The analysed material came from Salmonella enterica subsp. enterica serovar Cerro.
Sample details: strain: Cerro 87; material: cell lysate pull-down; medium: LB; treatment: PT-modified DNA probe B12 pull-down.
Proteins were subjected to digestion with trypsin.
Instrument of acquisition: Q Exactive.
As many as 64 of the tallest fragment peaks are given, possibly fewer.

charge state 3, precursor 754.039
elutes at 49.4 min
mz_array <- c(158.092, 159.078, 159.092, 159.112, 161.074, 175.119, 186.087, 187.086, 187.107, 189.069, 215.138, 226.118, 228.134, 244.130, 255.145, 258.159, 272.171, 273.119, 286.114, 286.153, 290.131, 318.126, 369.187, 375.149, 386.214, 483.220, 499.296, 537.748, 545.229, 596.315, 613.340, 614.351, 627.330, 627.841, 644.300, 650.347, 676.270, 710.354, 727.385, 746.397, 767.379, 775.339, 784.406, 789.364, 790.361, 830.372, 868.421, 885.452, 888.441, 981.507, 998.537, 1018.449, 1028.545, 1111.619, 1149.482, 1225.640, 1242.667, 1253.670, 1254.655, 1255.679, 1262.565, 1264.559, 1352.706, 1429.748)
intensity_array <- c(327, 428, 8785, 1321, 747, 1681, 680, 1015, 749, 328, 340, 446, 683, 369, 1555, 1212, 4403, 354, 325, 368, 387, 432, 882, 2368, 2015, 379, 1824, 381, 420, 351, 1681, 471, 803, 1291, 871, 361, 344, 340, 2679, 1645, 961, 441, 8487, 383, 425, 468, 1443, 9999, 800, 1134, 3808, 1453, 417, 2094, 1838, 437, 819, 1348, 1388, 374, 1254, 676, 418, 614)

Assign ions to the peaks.
* 158.092 = y1-NH3+
* 159.078 = internal TG
* 159.092 = immonium W
* 161.074 = a2+
* 175.119 = y1+
* 189.069 = b2+
* 215.138 = internal LT
* 228.134 = internal NL
* 244.130 = internal DK
* 255.145 = y2-NH3+
* 258.159 = internal WV-CO
* 272.171 = y2+
* 273.119 = internal TGN
* 286.114 = internal GNN
* 286.153 = internal WV
* 290.131 = internal MW-CO
* 318.126 = internal MW
* 369.187 = y3-NH3+
* 375.149 = b3+
* 386.214 = y3+
* 499.296 = y4+
* 596.315 = y5-NH3+
* 613.340 = y5+
* 710.354 = y6-NH3+
* 727.385 = y6+
* 784.406 = y7+
* 868.421 = y8-NH3+
* 885.452 = y8+
* 981.507 = y9-NH3+
* 998.537 = y9+
* 1018.449 = b8+
* 1111.619 = y10+
* 1149.482 = b9+
* 1225.640 = y11-NH3+
* 1242.667 = y11+
* 1262.565 = b10+

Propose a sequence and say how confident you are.
GMWVDDKWMLLTGNNLNPR, confident, 99%